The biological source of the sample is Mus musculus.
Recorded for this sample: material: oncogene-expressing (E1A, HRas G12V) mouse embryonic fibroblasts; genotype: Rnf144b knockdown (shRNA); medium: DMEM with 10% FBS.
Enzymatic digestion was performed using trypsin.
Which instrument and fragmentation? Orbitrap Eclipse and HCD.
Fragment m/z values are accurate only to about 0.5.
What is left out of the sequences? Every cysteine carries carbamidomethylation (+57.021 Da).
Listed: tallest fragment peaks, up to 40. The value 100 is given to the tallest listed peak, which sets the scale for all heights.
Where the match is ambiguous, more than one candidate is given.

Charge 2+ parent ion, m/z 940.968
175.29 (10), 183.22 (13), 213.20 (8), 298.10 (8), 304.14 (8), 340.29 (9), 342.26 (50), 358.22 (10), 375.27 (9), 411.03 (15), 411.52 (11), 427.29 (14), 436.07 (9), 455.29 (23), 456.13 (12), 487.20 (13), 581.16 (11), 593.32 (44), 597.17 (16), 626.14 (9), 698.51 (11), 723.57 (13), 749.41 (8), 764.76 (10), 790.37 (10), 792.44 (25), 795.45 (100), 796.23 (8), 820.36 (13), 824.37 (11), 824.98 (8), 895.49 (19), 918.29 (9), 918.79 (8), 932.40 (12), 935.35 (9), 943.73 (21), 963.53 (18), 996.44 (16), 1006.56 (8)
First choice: [Gln->pyro-Glu]-QGELLRDPAQCAAIAER (99%)
Chemical formula: C78H129N25O27S
Intensity explained: 35%
Bond coverage: 8 of 16
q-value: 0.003
Protein match: NudC domain-containing protein 1 (Nudcd1, Q6PIP5)
Protein's organism: Mus musculus
Observed mass: 1879.921 Da
Order not shown by the fragments: Q1-E3, L5-D7, P8-A9, C11-I14
Peak assignments:
| m/z | ion |
|---|---|
| 175.29 | y1 |
| 304.14 | y2 |
| 375.27 | y3 |
| 790.37 | y7 |
| 918.29 | y8 |
| 792.44 | y14++ |
| 298.10 | b3 |
| 411.03 | b4 |
| 795.45 | b7 |
| 963.53 | b9 |
| 358.22 | y3-NH3 |